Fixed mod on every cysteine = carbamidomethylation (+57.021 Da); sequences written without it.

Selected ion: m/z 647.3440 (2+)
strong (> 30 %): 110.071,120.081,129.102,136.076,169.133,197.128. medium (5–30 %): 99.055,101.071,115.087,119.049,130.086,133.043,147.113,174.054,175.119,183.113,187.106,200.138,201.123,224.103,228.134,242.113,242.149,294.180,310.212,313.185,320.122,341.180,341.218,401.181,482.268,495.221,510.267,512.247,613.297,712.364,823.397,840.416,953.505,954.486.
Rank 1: GSPVIQVTW(diox)FK
ID confidence: fairly high
Next best: -
Modified residues: dioxidation on W9 | Chemical formula: C61H92N14O17 | Monoisotopic mass: 1292.6765 Da | Precursor mass error: -2.3 ppm | Bonds covered: 8 of 10 | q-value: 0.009 | Precursor neutral mass: 1292.673 Da | Residues the ladder does not order: G1-P3
Fragment matches: {"101.071": "imm(Q)", "120.081": "imm(F)", "129.102": "y1-H2O", "130.086": "y1-NH3", "147.113": "y1", "224.103": "b3-H2O", "242.113": "b3", "294.180": "y2", "310.212": "int(PVI)", "313.185": "a4", "341.180": "b4", "341.218": "int(VIQ)", "495.221": "y3-NH3", "512.247": "y3", "613.297": "y4", "712.364": "y5", "823.397": "y6-NH3", "840.416": "y6", "953.505": "y7"}

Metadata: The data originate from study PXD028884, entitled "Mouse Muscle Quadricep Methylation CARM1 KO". The sample was sourced from Mus musculus. Digest: trypsin. Note that the data were acquired on Q Exactive HF with HCD fragmentation.